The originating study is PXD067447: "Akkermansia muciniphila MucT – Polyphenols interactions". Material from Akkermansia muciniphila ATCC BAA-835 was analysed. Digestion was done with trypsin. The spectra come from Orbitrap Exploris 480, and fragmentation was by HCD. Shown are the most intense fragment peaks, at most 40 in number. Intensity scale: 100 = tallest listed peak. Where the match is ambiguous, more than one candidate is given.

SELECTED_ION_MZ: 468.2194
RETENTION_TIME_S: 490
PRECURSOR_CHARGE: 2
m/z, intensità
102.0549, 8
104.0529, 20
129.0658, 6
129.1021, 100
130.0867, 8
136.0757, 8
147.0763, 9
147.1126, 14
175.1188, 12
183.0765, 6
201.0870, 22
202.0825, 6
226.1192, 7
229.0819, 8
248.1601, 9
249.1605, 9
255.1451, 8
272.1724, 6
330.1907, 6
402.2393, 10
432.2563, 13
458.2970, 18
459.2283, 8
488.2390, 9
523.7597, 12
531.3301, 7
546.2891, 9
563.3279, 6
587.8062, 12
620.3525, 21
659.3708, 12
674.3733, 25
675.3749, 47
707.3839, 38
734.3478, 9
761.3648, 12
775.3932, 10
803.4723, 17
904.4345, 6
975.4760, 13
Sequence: NSGMEAAAGK (prob. 0.80)
Precursor neutral mass: 934.424 Da
Ions assigned: 147.1126 y1; 546.2891 y6; 734.3478 y8; 202.0825 b2; 129.1021 y1-H2O; 130.0867 y1-NH3; 102.0549 imm. E; 104.0529 imm. M